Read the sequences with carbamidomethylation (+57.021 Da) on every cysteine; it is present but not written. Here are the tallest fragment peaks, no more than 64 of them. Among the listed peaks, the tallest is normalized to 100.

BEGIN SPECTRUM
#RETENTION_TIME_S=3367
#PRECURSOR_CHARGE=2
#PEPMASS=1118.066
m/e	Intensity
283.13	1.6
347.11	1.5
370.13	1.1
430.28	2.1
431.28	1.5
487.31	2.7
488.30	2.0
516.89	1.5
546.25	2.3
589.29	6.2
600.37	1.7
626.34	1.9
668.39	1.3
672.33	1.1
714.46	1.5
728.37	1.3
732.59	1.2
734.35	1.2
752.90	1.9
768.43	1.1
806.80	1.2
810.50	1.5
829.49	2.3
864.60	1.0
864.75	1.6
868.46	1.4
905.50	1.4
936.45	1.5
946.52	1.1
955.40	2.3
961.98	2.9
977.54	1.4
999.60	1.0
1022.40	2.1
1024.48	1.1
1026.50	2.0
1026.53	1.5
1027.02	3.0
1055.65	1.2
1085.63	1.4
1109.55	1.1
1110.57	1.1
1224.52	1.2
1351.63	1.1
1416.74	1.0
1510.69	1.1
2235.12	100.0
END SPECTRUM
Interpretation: AIEQFGSSDSGASLGDILGAALR
Match probability: 60%
Could also be: something unlisted (40%)
Observed mass: 2234.117 Da
Peak annotations: 430.28 is y4; 487.31 is y5; 589.29 is b5; 600.37 is y6; 810.50 is y8-H2O; 1085.63 is y11; 1109.55 is parent-NH3++; 2235.12 is parent

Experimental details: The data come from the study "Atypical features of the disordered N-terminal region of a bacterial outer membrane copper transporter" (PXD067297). The origin of the sample is Caulobacter vibrioides NA1000. Conditions of this sample: strain: NA1000; medium: PYE. Proteins were proteolysed with trypsin. Spectrometer: timsTOF Pro.